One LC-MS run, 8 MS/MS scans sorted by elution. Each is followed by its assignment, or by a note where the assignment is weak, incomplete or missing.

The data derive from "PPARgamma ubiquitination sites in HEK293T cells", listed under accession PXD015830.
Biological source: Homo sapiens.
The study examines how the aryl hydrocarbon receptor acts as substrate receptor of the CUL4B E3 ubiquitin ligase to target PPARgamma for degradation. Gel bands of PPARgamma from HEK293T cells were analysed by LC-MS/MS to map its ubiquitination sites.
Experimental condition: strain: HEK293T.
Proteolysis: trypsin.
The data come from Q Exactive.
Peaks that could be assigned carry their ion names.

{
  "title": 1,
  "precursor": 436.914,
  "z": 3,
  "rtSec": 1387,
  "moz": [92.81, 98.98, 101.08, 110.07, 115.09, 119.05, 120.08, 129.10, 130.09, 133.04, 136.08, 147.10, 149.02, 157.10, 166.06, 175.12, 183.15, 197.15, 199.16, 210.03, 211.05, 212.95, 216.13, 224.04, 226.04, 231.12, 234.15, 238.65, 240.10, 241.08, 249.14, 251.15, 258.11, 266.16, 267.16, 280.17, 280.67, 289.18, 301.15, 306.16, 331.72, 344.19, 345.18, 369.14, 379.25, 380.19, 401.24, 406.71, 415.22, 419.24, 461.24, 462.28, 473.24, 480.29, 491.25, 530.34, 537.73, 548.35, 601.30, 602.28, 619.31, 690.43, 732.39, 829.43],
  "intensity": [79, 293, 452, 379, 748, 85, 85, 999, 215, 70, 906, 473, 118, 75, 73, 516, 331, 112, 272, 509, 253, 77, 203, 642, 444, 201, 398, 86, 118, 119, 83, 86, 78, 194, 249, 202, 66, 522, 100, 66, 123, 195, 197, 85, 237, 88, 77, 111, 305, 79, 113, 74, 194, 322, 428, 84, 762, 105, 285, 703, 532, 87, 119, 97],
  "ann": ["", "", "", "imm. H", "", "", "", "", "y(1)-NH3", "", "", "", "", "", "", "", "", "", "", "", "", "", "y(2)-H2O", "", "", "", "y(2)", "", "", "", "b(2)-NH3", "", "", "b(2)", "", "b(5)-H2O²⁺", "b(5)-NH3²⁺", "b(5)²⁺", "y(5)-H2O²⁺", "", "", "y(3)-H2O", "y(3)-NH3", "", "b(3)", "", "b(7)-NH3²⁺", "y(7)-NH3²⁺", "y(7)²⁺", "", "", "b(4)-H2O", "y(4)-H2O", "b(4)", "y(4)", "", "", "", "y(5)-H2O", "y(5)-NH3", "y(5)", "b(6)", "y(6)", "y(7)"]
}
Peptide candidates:
1. KHITPLQEQSK: 0.99

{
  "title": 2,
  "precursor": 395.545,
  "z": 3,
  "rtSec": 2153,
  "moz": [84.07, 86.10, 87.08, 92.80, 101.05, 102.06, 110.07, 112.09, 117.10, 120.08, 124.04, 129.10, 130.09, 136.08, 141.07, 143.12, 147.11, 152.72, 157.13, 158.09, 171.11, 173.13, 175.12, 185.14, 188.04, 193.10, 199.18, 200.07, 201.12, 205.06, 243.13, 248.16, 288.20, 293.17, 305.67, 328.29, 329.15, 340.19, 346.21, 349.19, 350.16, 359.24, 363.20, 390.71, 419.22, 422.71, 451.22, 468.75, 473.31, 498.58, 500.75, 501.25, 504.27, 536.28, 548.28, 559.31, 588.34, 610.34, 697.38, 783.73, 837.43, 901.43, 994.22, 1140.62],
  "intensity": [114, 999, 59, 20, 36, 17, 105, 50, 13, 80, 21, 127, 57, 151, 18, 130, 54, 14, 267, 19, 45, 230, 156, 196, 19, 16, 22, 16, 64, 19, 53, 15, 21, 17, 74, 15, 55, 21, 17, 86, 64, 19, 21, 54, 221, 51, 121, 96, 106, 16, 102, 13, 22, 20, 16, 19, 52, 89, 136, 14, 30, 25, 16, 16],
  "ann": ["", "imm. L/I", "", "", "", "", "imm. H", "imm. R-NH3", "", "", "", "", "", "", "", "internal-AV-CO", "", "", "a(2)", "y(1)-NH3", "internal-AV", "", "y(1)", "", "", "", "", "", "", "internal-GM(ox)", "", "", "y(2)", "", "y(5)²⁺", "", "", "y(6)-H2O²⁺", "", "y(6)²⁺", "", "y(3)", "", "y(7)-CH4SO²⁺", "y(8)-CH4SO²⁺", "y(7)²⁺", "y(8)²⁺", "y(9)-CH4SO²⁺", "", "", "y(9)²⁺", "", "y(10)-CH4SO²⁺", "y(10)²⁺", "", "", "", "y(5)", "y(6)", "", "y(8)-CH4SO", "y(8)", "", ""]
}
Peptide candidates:
1. LAVGM(ox)SHNAIR: 0.99

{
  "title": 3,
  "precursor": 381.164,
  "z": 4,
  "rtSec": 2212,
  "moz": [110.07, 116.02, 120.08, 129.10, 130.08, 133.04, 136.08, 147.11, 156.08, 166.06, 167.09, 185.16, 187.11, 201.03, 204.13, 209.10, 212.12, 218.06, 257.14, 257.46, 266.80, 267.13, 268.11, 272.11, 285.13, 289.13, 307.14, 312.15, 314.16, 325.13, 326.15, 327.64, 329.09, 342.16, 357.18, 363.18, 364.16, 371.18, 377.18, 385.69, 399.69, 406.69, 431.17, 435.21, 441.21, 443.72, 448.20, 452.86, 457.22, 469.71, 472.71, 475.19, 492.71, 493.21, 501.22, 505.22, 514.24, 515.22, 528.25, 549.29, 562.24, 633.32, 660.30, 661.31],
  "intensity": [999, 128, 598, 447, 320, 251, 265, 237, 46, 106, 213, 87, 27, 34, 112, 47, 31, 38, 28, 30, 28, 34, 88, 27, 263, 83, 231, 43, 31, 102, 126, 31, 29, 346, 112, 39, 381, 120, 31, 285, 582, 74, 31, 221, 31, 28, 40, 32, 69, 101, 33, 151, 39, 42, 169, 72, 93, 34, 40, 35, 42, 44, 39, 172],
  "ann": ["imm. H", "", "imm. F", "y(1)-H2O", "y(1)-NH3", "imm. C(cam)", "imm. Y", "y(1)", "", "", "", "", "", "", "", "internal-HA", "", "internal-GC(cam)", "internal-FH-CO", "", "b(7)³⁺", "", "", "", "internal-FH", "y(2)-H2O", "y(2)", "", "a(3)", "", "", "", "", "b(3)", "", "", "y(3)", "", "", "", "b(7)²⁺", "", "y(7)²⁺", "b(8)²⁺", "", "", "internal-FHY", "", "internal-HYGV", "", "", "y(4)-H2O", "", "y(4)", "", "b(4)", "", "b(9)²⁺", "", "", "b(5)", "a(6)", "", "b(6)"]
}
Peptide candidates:
1. GFHYGVHAC(cam)EGC(cam)K: 0.99

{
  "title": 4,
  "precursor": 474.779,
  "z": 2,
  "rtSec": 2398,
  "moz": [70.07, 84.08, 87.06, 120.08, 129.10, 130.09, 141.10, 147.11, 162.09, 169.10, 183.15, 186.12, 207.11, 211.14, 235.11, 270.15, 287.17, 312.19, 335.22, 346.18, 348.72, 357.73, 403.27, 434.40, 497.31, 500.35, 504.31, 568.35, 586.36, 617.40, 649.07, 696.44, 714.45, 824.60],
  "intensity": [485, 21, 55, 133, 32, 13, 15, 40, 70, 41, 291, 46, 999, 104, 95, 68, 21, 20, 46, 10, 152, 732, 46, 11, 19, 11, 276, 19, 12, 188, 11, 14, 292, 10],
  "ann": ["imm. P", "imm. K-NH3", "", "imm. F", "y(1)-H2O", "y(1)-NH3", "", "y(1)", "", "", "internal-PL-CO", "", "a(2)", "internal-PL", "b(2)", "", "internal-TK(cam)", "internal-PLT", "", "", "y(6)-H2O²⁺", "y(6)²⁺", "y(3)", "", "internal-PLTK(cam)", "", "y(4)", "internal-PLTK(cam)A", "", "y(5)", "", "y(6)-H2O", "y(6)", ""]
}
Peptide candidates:
1. SFPLTK(cam)AK: 0.75
2. something else: 0.25

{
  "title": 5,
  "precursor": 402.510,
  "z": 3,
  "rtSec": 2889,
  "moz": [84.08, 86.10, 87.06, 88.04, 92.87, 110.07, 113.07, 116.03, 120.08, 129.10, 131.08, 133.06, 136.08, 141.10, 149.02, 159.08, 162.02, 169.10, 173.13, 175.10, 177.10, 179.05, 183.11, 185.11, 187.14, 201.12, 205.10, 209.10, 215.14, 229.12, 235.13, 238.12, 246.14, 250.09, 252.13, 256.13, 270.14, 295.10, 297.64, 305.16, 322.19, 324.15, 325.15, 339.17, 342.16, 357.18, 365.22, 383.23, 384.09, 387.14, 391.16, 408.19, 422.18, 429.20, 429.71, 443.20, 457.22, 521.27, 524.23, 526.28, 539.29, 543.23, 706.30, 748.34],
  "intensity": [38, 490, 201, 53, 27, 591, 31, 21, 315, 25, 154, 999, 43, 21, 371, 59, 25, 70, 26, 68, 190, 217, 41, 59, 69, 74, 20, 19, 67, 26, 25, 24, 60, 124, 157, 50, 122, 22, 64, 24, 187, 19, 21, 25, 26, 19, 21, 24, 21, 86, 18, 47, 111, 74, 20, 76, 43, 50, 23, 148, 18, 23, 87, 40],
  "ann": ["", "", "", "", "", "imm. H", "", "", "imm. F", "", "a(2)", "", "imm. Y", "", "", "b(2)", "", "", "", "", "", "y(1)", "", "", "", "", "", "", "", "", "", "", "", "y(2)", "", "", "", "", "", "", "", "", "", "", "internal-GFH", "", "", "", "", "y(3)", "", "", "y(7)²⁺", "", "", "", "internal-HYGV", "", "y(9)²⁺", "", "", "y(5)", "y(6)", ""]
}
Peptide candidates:
1. ASGFHYGVHAC(cam): 0.95

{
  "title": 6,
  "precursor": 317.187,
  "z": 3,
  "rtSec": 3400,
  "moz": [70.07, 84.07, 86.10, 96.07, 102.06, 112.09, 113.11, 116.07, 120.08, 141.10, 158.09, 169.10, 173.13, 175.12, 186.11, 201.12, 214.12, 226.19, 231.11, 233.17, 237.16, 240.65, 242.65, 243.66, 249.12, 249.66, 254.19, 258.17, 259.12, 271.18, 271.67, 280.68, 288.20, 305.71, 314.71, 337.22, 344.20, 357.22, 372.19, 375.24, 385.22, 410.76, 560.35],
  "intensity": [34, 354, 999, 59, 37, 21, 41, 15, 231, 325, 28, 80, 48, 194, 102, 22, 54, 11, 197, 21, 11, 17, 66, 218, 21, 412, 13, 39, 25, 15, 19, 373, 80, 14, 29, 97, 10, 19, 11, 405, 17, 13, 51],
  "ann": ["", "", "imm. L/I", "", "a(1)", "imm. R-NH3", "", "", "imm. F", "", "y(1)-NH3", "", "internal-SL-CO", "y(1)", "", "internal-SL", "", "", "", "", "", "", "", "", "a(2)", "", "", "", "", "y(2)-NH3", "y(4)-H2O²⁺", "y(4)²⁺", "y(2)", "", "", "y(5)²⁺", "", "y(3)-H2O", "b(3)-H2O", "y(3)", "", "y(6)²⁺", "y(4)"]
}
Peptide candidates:
1. EFLK(cam)SLR: 0.90

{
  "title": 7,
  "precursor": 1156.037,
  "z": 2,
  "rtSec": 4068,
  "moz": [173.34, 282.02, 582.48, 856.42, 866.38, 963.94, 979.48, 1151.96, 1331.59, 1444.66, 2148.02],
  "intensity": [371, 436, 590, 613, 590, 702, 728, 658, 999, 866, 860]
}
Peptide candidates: none found

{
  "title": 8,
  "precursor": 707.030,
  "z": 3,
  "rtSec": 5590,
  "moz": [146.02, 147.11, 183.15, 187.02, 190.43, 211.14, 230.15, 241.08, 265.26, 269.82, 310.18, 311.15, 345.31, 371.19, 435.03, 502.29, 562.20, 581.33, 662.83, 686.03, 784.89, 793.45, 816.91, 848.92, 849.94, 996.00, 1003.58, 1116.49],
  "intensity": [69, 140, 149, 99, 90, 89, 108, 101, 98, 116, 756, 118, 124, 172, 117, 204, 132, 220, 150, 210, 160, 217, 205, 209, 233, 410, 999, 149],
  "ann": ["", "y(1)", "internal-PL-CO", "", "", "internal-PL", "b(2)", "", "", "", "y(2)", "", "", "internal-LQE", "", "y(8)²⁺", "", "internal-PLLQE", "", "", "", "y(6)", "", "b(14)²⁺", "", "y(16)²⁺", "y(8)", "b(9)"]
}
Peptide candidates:
1. KTETDM(ox)SLH(cam)PLLQEIYK: 0.15
2. KTETD(cam)M(ox)SLHPLLQEIYK: 0.10
3. KTE(cam)TDM(ox)SLHPLLQEIYK: 0.10
4. something else: 0.65